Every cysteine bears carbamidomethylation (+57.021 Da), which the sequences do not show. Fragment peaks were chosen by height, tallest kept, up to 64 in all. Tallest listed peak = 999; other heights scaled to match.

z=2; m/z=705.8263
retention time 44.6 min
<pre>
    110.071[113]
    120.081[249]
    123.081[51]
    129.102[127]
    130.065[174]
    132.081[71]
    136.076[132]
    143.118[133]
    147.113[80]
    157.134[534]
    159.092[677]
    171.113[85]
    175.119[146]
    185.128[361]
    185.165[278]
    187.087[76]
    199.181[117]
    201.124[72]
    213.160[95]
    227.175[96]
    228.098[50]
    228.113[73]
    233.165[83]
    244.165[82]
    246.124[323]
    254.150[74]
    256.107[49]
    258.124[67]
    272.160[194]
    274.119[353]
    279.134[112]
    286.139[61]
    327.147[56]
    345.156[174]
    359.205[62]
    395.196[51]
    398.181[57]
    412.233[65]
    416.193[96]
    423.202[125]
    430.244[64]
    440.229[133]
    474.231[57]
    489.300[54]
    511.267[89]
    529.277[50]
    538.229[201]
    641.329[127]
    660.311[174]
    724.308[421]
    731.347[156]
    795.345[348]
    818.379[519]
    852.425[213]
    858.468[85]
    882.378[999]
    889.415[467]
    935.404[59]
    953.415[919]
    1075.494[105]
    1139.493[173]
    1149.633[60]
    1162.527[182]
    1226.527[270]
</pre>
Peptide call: ALSWASAWDM(+15.99)TR
How sure: confident
Alternative assignments: none found
Calculated monoisotopic mass: 1409.6398 Da | Precursor error: -1.2 ppm | Protein match: Aminopeptidase N (pepN, A0AB37XBI8) | Location: 571-582 | Species: Streptomyces albidoflavus
Interpreted peaks:
175.119  y1
423.202  y3
538.229  y4
724.308  y5
795.345  y6
882.378  y7
953.415  y8
1139.493  y9
1226.527  y10
185.128  b2
272.160  b3
529.277  b5
359.205  y3-CH4SO
474.231  y4-CH4SO
660.311  y5-CH4SO
731.347  y6-CH4SO
818.379  y7-CH4SO
889.415  y8-CH4SO
935.404  y8-H2O
1075.494  y9-CH4SO
1162.527  y10-CH4SO
254.150  b3-H2O
440.229  b4-H2O
511.267  b5-H2O
157.134  a2
244.165  a3
201.124  int(LS)
246.124  int(SW-CO)
256.107  int(SW-H2O)
258.124  int(WA)
274.119  int(SW)
327.147  int(SWA-H2O)
345.156  int(SWA)
416.193  int(WASA)
159.092  immonium W

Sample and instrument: The protease used was trypsin. Acquisition details: instrument Orbitrap Exploris 480, fragmentation HCD.